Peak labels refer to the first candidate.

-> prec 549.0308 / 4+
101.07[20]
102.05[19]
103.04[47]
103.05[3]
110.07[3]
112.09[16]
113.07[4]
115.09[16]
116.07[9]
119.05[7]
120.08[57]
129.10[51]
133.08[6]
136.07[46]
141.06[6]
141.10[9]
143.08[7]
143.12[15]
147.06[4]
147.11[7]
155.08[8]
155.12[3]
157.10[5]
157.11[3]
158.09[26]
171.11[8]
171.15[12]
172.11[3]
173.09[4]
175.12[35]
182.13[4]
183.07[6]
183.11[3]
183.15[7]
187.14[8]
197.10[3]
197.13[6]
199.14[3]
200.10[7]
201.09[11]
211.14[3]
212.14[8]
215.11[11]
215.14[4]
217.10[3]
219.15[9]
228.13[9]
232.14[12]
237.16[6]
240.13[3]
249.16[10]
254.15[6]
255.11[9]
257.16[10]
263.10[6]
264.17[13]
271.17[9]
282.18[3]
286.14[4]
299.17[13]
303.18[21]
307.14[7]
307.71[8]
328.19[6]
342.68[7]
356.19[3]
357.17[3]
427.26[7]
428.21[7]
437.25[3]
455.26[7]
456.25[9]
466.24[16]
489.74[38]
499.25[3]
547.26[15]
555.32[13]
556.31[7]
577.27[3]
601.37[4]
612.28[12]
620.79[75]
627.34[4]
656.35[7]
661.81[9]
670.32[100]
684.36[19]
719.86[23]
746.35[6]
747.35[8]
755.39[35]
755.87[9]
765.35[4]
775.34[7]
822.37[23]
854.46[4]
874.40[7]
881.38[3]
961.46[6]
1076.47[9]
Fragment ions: 175.12 is y1 +R, 232.14 is y2 +G, 303.18 is y3 +A, 466.24 is y4 +Y, 765.35 is y7 +GNQ, 822.37 is y8 +G, 489.74 is y9^2+ +R, 547.26 is y10^2+ +D, 620.79 is y11^2+ +F, 670.32 is y12^2+ +V, 719.86 is y13^2+ +V, 257.16 is b2 +(+57.02)-AK, 328.19 is b3 +A, 456.25 is b5 +AG, 555.32 is b6 +V, 684.36 is b7 +E, 342.68 is b7^2+, 755.39 is b8 +A, 854.46 is b9 +V, 157.11 is y1-18, 158.09 is y1-17, 215.11 is y2-17, 577.27 is y5-17, 961.46 is y9-17, 1076.47 is y10-17, 612.28 is y11-17^2+, 661.81 is y12-17^2+, 240.13 is b2-17, 120.08 is b2-18^2+, 101.07 is a1, 115.09 is int. AA-28, 129.10 is int. GV-28, 143.08 is int. AA, 143.12 is int. AV-28, 157.10 is int. GV, 171.11 is int. AV, 171.15 is int. VV-28, 173.09 is int. EA-28, 183.07 is int. EA-18, 199.14 is int. VV, 200.10 is int. AAG, 201.09 is int. EA, 228.13 is int. AGV, 263.10 is int. FD, 271.17 is int. KAA, 299.17 is int. AAGV, 357.17 is int. AGVE, 102.05 is imm. E, 112.09 is imm. R-17, 136.07 is imm. Y
Top hit: (+57.02)-AKAAGVEAVVFDRGGNQYAGR
Confidence: 0.55
Close rivals: AK(+57.02)AAGVEAVVFDRGGNQYAGR (0.20)

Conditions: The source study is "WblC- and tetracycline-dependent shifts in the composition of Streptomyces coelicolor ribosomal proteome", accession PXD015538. This one is from Streptomyces coelicolor A3(2). The study tests whether the antibiotic-responsive transcription factor WblC (WhiB7) changes the protein composition of ribosomes during tetracycline stress in Streptomyces coelicolor. 70S ribosome fractions from untreated wild type, tetracycline-treated wild type and tetracycline-treated ΔwblC cells were compared by label-free quantitative proteomics. Sample details: strain: A3(2); material: 70S ribosome fraction; genotype: wblC deletion mutant; treatment: tetracycline; dose: 0.25 µg/ml; time: 2 h. enzyme=trypsin. Instrument used: Q Exactive. Fragmentation used: HCD.